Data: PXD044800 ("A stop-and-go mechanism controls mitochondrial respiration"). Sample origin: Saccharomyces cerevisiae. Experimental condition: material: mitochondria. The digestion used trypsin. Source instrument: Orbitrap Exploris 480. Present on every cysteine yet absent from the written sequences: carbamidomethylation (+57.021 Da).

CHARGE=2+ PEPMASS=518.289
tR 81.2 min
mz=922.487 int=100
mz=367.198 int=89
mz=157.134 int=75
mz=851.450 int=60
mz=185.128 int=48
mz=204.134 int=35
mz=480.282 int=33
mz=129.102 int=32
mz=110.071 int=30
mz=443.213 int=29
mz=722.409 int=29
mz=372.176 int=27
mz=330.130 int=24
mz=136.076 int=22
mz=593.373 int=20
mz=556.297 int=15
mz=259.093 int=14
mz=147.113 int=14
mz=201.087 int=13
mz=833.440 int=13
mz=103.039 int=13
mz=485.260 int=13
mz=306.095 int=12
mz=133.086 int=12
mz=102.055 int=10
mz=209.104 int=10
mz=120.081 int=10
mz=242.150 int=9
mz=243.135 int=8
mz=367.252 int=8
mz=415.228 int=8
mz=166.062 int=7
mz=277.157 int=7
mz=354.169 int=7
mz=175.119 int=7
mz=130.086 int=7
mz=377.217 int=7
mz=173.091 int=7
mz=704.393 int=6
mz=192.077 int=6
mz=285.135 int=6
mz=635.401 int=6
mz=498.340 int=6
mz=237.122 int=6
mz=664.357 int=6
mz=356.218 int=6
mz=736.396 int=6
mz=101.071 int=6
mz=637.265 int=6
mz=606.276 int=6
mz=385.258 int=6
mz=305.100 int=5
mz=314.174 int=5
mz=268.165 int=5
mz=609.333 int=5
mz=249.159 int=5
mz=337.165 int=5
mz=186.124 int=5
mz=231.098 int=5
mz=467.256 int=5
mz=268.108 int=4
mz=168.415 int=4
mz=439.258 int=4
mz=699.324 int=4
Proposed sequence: IAEELIYGK, probability 0.99
Mods: none
Formula: C48H78N10O15
Calculated monoisotopic mass: 1034.5648 Da
Explained intensity: 75%
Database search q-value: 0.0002
Taxon: Saccharomyces cerevisiae
Stretches of unproven order: none
Assigned peaks: 147.113 = y1; 204.134 = y2; 367.198 = y3; 480.282 = y4; 722.409 = y6; 851.450 = y7; 922.487 = y8; 185.128 = b2; 314.174 = b3; 443.213 = b4; 556.297 = b5; 129.102 = y1-H2O; 130.086 = y1-NH3; 186.124 = y2-H2O; 704.393 = y6-H2O; 833.440 = y7-H2O; 157.134 = a2; 173.091 = AE-CO internal; 201.087 = AE internal; 231.098 = EE-CO internal; 243.135 = EL internal; 249.159 = IY-CO internal; 259.093 = EE internal; 277.157 = IY internal; 330.130 = AEE internal; 354.169 = EEL-H2O internal; 356.218 = ELI internal; 372.176 = EEL internal; 485.260 = EELI internal; 102.055 = immonium E; 136.076 = immonium Y